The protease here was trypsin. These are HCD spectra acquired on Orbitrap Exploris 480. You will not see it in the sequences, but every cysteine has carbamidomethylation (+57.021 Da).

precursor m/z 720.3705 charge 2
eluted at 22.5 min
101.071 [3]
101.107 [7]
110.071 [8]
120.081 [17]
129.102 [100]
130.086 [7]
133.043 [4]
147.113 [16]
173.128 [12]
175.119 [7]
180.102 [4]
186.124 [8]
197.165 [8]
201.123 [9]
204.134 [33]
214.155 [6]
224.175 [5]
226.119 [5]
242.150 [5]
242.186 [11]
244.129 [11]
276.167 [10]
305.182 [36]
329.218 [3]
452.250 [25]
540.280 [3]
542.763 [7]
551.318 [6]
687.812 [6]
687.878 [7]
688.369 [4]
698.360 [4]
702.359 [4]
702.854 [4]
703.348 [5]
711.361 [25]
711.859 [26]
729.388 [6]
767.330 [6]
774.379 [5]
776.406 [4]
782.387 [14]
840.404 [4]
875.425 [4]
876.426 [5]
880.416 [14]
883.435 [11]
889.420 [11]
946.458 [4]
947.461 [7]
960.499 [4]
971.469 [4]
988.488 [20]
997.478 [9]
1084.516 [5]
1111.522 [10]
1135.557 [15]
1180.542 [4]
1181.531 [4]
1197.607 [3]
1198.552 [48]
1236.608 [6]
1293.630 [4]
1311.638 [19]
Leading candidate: KLSNNTACVFTGK
Certainty: very strong, 99%
Chemical formula: C61H102N18O20S
Theoretical neutral mass: 1438.7238 Da
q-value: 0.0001
Neutral mass: 1438.726 Da
Order not shown by the fragments: none
Peaks accounted for: {"y1+": 147.113, "y2+": 204.134, "y3+": 305.182, "y4+": 452.250, "y5+": 551.318, "y7+": 782.387, "y8+": 883.435, "y9+": 997.478, "y10+": 1111.522, "y11+": 1198.552, "y12+": 1311.638, "b2+": 242.186, "b3+": 329.218, "b7+": 729.388, "b8+": 889.420, "b9+": 988.488, "b10+": 1135.557, "b11+": 1236.608, "b12+": 1293.630, "y1-H2O+": 129.102, "y1-NH3+": 130.086, "y2-H2O+": 186.124, "y11-H2O+": 1180.542, "y11-NH3+": 1181.531, "b2-H2O+": 224.175, "b5-NH3+": 540.280, "b9-NH3+": 971.469, "a1+": 101.107, "a9+": 960.499, "precursor-NH3++": 711.859, "int. LS-CO": 173.128, "int. LS": 201.123, "imm F": 120.081, "imm C(cam)": 133.043}